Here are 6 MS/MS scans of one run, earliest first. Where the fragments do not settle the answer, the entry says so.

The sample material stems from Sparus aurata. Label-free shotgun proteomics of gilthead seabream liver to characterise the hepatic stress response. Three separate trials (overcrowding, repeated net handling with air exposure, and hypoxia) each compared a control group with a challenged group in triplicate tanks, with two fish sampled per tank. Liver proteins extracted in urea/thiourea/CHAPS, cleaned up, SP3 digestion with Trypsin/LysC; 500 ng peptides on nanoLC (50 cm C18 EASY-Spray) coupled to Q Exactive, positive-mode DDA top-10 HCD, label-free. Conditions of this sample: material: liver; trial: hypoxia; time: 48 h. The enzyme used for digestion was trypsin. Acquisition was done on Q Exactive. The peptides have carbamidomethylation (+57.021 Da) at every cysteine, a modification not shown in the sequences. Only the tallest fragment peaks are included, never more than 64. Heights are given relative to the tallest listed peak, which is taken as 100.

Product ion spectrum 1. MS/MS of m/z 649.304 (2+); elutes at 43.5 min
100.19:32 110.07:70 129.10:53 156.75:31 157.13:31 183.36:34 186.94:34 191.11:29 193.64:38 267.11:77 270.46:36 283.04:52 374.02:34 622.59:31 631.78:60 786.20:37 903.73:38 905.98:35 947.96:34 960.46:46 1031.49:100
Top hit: EHASIYQMYR
Conf.: 60%
Fragment ions: 110.07 -> immonium H, 267.11 -> b(2), 960.46 -> y(7), 1031.49 -> y(8)

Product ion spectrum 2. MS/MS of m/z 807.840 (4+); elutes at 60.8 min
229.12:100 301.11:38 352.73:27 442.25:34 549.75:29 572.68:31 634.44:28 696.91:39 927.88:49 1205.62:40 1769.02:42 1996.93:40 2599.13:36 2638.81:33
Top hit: VEIGGDAQTTDGTEPSHM[Oxidation]HYENDENYFR
Conf.: 60%
Fragment ions: 229.12 -> b(2), 301.11 -> int. GGDA, 927.88 -> y(14)^2

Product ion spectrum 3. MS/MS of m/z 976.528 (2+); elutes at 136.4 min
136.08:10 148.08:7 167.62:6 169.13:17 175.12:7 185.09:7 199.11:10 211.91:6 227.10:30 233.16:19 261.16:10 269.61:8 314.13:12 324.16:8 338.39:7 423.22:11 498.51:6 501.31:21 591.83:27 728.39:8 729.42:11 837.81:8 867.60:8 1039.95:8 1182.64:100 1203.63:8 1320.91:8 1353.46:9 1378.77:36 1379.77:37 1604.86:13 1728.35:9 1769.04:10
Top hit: FISPEPVPQEVIDNVIR
Conf.: 90%
Fragment ions: 175.12 -> y(1), 185.09 -> int. SP, 199.11 -> int. PE-CO, 227.10 -> int. PE, 233.16 -> a(2), 261.16 -> b(2), 314.13 -> int. SPE, 324.16 -> int. PEP, 423.22 -> int. PEPV, 501.31 -> y(4), 591.83 -> y(10)^2, 729.42 -> y(6), 1182.64 -> y(10), 1378.77 -> y(12), 1379.77 -> y(12) M+1, 1604.86 -> y(14)

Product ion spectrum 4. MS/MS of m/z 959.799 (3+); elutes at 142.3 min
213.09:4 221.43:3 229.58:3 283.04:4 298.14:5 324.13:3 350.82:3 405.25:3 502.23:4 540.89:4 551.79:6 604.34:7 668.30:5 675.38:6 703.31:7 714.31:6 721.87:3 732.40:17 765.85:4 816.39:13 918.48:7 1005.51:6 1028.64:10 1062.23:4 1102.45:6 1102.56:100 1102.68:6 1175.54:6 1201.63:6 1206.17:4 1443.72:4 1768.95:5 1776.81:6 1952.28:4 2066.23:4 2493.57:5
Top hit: LKSDDWAPDFGPAEFVPSWGATVTGAR
Conf.: 90%
Fragment ions: 213.09 -> int. PD, 298.14 -> int. PAE, 551.79 -> y(11)^2, 604.34 -> y(6), 675.38 -> y(7), 732.40 -> y(8), 816.39 -> b(7), 918.48 -> y(9), 1005.51 -> y(10), 1102.56 -> y(11), 1175.54 -> b(10), 1201.63 -> y(12)

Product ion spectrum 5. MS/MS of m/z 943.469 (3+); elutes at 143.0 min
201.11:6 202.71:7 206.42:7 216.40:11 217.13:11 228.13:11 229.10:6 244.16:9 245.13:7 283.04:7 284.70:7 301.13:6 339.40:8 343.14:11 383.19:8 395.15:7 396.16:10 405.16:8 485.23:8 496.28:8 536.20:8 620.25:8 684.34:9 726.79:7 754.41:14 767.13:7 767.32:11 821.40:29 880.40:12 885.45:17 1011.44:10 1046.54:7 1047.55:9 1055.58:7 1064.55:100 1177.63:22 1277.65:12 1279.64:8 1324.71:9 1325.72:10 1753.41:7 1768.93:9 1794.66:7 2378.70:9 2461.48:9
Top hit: AVGAELNVMPFCSQFIPMNIIDHPK
Conf.: 90%
Fragment ions: 228.13 -> b(3), 244.16 -> y(2), 343.14 -> int. PMN, 405.16 -> int. PFC, 536.20 -> int. MPFC, 620.25 -> int. PFCSQ, 684.34 -> int. PMNIID, 754.41 -> b(8), 767.32 -> int. PFCSQF, 885.45 -> b(9), 1046.54 -> y(9)-H2O, 1047.55 -> y(9)-H2O M+1, 1064.55 -> y(9), 1177.63 -> y(10), 1324.71 -> y(11), 1325.72 -> y(11) M+1

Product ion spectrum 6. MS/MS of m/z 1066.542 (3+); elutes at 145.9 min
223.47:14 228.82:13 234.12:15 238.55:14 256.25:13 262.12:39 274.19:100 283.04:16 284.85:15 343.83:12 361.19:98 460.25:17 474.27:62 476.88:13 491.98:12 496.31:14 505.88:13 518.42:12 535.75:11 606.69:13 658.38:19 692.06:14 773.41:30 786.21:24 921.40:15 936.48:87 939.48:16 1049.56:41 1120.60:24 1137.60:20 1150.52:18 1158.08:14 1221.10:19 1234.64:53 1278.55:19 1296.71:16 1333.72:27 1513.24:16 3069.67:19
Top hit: NFVLIPQHTSPDSAVEEVNALYDVVADVR
Conf.: 90%
Fragment ions: 234.12 -> a(2), 262.12 -> b(2), 274.19 -> y(2), 361.19 -> b(3), 460.25 -> y(4), 474.27 -> b(4), 658.38 -> y(6), 773.41 -> y(7), 936.48 -> y(8), 1049.56 -> y(9), 1120.60 -> y(10), 1137.60 -> b(10), 1234.64 -> b(11), 1333.72 -> y(12)